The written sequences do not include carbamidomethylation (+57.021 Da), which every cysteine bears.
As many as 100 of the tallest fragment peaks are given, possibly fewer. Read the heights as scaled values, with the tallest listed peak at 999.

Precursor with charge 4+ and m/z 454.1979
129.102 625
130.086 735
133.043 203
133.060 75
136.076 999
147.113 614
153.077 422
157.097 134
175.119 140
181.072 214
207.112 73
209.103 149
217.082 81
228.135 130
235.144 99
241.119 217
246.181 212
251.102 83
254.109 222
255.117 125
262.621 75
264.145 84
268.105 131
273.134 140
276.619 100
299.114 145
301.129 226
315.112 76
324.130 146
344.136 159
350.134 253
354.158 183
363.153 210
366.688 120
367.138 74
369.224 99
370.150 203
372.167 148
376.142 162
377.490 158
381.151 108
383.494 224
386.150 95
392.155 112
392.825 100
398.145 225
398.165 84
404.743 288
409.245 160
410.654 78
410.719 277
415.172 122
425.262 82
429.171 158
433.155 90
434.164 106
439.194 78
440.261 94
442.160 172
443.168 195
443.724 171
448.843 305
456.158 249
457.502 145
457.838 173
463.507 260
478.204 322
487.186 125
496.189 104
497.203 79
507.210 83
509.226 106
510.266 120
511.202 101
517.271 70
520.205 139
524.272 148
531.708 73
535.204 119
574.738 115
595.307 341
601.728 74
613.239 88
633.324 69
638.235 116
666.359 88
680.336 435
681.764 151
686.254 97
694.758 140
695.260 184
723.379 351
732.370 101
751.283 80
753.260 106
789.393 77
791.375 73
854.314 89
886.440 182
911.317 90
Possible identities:
1) [+43.0058]-HYAHTDCPGHADYVK, 0.99
Modifications: carbamylation on the N-terminus; Chemical formula: C78H108N24O25S; Precursor mass error: -0.7 ppm; Protein match: Elongation factor Tu, mitochondrial (TUFM, P49411); Protein positions: 124-138; Protein's organism: Homo sapiens; Residues the ladder does not order: T5-C7
Annotation:
136.076,immonium Y
130.086,y1-NH3
129.102,y1-H2O
147.113,y1
153.077,a1
595.307,y5
478.204,PGHAD internal
350.134,ADY internal
181.072,b1
246.181,y2
133.043,immonium C(cam)
886.440,y8
443.724,y8²⁺
409.245,y3
344.136,b2
524.272,y4
372.167,YAH internal
324.130,HAD internal
415.172,b3
366.688,y6²⁺
381.151,GHAD internal
732.370,y6
276.619,b4²⁺
789.393,y7
315.112,CPG internal

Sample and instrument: Sampled organism(s): Homo sapiens. Proteolytic enzyme: trypsin. Fragmentation by HCD.